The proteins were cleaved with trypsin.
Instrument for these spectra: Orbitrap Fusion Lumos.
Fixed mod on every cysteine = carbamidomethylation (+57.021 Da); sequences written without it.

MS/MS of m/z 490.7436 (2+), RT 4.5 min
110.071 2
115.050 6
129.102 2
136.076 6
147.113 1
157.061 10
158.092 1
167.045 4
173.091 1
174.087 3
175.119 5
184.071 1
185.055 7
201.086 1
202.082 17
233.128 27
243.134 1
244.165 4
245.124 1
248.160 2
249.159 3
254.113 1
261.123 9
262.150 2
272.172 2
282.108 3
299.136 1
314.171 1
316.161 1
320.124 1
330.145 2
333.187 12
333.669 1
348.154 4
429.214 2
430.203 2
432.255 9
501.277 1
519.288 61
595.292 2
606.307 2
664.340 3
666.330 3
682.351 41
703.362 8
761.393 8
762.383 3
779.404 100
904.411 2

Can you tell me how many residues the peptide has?
Number of residues: 9.

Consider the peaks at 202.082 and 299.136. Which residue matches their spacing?
Subtraction gives 97.054, which matches the residue mass of proline (P) (97.053).

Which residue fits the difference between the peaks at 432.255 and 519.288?
The spacing comes out at 87.033. That corresponds to serine (S), residue mass 87.032.

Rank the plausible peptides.
SNPYSVASR
Confidence in the match: confident, 99%

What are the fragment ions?
136.076 imm Y, 158.092 y1-NH3, 174.087 a2, 175.119 y1, 184.071 b2-H2O, 185.055 b2-NH3, 202.082 b2, 233.128 internal-PY-CO, 245.124 y2-NH3, 261.123 internal-PY, 262.150 y2, 282.108 b3-NH3, 299.136 b3, 316.161 y3-NH3, 330.145 internal-PYS-H2O, 333.187 y3, 348.154 internal-PYS, 432.255 y4, 501.277 y5-H2O, 519.288 y5, 664.340 y6-H2O, 682.351 y6, 761.393 y7-H2O, 762.383 y7-NH3, 779.404 y7

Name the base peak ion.
The annotation at m/z 779.404 is y7, which stands for the last 7 residues (PYSVASR), charge 1+.

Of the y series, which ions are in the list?
y1, y2, y3, y4, y5, y6 and y7.